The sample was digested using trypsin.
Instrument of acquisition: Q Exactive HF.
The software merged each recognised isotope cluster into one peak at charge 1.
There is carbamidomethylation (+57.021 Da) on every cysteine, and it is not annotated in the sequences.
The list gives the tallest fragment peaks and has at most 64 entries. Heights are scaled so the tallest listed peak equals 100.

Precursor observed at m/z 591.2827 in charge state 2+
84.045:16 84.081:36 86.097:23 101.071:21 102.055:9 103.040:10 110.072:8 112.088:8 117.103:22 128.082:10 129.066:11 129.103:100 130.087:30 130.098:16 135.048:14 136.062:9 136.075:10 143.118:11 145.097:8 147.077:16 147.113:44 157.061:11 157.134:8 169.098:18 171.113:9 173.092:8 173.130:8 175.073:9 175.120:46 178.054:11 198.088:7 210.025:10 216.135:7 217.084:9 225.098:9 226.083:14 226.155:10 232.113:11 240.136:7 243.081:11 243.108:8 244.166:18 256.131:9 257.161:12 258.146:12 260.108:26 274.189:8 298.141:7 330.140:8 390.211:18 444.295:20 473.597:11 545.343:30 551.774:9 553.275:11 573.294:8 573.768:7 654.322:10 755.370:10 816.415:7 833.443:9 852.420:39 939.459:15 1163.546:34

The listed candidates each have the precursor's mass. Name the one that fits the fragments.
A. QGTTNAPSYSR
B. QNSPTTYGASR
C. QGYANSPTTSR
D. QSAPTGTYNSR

Answer: B, QNSPTTYGASR. b and y ions with a match: 1 for A, 9 for B, 1 for C and 1 for D.

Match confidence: almost certain
Fragment assignments: 84.045 is imm. Q-NH3; 101.071 is a1; 112.088 is imm. R-NH3; 136.075 is imm. Y; 175.120 is y1; 225.098 is b2-H2O; 226.083 is b2-NH3; 243.108 is b2; 330.140 is b3; 390.211 is y4; 553.275 is y5; 654.322 is y6; 755.370 is y7; 852.420 is y8; 939.459 is y9